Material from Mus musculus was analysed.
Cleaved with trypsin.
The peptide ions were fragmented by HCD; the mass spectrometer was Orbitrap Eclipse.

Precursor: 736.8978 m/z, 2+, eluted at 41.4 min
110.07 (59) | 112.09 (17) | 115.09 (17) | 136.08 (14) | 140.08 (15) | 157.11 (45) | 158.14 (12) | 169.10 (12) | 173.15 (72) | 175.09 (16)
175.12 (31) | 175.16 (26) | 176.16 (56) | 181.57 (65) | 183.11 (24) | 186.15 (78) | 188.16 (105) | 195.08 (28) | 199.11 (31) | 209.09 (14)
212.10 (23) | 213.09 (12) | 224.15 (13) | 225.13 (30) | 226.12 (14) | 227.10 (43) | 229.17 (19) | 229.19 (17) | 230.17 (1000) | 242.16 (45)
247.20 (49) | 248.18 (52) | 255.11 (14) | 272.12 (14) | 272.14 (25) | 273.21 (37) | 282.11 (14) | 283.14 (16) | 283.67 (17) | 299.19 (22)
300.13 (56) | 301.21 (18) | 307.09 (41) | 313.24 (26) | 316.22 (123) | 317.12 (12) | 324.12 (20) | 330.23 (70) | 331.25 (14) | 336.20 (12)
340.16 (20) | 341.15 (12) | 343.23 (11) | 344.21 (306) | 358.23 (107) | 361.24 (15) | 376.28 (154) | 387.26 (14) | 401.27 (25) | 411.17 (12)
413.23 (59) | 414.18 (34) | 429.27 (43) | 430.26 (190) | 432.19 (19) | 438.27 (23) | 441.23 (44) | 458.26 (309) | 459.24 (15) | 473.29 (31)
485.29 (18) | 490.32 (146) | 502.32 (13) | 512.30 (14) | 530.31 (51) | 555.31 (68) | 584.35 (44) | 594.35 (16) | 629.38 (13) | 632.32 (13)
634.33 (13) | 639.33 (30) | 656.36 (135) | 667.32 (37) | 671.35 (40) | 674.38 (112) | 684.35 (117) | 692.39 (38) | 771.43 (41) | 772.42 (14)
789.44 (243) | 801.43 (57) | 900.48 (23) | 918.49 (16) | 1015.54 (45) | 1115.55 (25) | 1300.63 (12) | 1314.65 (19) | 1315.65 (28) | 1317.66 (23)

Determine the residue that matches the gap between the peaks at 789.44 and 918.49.
gap=129.05; residue=glutamate (E); residue mass=129.04

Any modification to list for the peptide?
Yes - a TMT 6/10/11-plex tag on the N-terminus, oxidation on W6 and a TMT 6/10/11-plex tag on K8.

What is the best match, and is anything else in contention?
(+229.16)-NNPEPW(+15.99)NK(+229.16)
Reliability: fairly high, 90%

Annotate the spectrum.
cleaved tag	230.17
a1	316.22
internal NPE	341.15
b1	344.21
y1	376.28
internal PW(+15.99)N	414.18
a2	430.26
b2-NH3	441.23
b2	458.26
y2-NH3	473.29
y2	490.32
b3	555.31
a4	656.36
b4-NH3	667.32
y3-H2O	674.38
b4	684.35
y3	692.39
y4-H2O	771.43
y4-NH3	772.42
y4	789.44
y5-H2O	900.48
y5	918.49
y6	1015.54

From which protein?
Cytochrome c oxidase subunit NDUFA4 (Ndufa4, Q62425), residues 49 to 56.